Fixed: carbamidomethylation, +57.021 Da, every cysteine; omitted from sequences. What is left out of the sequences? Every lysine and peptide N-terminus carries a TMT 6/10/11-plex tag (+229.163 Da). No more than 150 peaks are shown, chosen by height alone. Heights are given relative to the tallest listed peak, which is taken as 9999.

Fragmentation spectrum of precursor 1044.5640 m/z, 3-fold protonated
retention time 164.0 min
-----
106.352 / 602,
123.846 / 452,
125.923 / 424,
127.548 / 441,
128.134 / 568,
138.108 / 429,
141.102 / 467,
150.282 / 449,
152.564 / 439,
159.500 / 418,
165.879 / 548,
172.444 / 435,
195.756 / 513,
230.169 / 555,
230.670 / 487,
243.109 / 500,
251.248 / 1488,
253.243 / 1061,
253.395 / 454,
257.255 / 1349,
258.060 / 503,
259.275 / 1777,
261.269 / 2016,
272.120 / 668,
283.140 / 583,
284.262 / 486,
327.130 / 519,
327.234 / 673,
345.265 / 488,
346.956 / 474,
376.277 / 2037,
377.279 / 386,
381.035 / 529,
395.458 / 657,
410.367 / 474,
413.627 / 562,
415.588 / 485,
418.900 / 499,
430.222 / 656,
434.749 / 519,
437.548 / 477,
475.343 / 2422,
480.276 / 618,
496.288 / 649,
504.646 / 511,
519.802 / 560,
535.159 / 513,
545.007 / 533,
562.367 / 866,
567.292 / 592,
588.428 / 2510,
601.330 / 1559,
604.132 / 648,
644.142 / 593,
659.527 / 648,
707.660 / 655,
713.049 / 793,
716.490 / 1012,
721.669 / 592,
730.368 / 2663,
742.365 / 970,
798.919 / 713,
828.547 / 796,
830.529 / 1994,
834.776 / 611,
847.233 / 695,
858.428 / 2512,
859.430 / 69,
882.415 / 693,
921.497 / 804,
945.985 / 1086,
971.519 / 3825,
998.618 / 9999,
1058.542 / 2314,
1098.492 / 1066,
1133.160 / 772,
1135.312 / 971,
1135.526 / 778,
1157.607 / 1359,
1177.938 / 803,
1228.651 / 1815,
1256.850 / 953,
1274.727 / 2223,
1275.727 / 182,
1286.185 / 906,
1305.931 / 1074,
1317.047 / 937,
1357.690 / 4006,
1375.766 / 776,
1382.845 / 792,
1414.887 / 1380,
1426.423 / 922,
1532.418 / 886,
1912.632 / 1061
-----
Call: AYHEQLSVAEITNATFEPANQLVK
ID confidence: confident, 99%
Elemental formula: C135[13C]8H225N33[15N]2O43 | Calculated mass: 3130.6705 Da | Mass error: -0.1 ppm | Intensity explained: 47% | Backbone bonds with an ion: 16 of 23 | Organism: Mytilus galloprovincialis | Order not fixed by the main ion series: A1-H3, I11-A14, F16-E17, P18-A19
Labelled peaks:
128.134: tag reporter
230.169: cleaved tag
243.109: int(NQ)
283.140: int(PAN)
376.277: y1
377.279: y1 M+1
475.343: y2
588.428: y3
601.330: b3
716.490: y4
730.368: b4
830.529: y5
858.428: b5
859.430: b5 M+1
971.519: b6
998.618: y7
1058.542: b7
1157.607: b8
1228.651: b9
1274.727: y9
1275.727: y9 M+1
1357.690: b10
1375.766: y10

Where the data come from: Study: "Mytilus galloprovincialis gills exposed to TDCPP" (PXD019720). Organism(s): Mytilus galloprovincialis. Recorded for this sample: run type: fraction series; material: gills; mixed conditions: control, solvent control (acetone) and TDCPP 10 µg/L at 7 and 28 days; extract: high pH reversed-phase peptide fraction; fraction: fraction 6. The digestion used trypsin. Acquisition was done on LTQ Orbitrap Elite.